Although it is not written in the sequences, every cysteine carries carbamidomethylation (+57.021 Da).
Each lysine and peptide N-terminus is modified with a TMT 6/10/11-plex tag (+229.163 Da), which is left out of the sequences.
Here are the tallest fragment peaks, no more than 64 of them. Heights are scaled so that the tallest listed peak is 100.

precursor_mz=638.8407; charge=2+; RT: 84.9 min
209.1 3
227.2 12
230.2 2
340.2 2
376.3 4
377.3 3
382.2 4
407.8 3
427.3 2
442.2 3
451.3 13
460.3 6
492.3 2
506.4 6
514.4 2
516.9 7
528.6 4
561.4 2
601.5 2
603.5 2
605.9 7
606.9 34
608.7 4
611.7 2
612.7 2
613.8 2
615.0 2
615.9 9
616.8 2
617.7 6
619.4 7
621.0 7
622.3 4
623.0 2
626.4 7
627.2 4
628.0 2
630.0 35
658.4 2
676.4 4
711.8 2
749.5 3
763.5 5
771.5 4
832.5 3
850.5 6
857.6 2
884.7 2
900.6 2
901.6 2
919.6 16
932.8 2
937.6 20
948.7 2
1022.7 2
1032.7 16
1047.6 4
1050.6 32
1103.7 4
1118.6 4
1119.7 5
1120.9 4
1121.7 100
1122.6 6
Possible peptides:
#1 FELGSSSIAH 0.99
Theoretical neutral mass: 1275.6662 Da | Error: +0.5 ppm | Share of listed intensity explained: 61% | Bond coverage: 9 of 9
Marked peaks:
209.1 3 y2-H2O
227.2 12 y2
230.2 2 unassigned
340.2 2 y3
376.3 4 unassigned
377.3 3 unassigned
382.2 4 unassigned
407.8 3 unassigned
427.3 2 y4
442.2 3 unassigned
451.3 13 unassigned
460.3 6 unassigned
492.3 2 unassigned
506.4 6 b2
514.4 2 unassigned
516.9 7 unassigned
528.6 4 unassigned
561.4 2 unassigned
601.5 2 unassigned
603.5 2 unassigned
605.9 7 unassigned
606.9 34 unassigned
608.7 4 unassigned
611.7 2 unassigned
612.7 2 unassigned
613.8 2 unassigned
615.0 2 unassigned
615.9 9 unassigned
616.8 2 unassigned
617.7 6 unassigned
619.4 7 b3
621.0 7 unassigned
622.3 4 unassigned
623.0 2 unassigned
626.4 7 unassigned
627.2 4 unassigned
628.0 2 unassigned
630.0 35 precursor-H2O++
658.4 2 unassigned
676.4 4 b4
711.8 2 unassigned
749.5 3 unassigned
763.5 5 b5
771.5 4 y8
832.5 3 b6-H2O
850.5 6 b6
857.6 2 unassigned
884.7 2 unassigned
900.6 2 y9
901.6 2 unassigned
919.6 16 b7-H2O
932.8 2 unassigned
937.6 20 b7
948.7 2 unassigned
1022.7 2 a8
1032.7 16 b8-H2O
1047.6 4 unassigned
1050.6 32 b8
1103.7 4 b9-H2O
1118.6 4 unassigned
1119.7 5 unassigned
1120.9 4 unassigned
1121.7 100 b9
1122.6 6 b9 13C

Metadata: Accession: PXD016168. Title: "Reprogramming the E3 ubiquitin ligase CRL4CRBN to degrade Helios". Species: Homo sapiens. The sample: run type: fraction series; strain: Jurkat; material: cells; health: T-cell acute lymphoblastic leukemia cell line; time: 4 hours; tmt channels: vehicle (DMSO) x3, ALV1 1 µM, ALV2 1 µM; fraction: 20. Enzyme used for proteolysis: trypsin. Spectra were recorded on Orbitrap Fusion Lumos using CID fragmentation. Fragment m/z values are accurate only to about 0.5.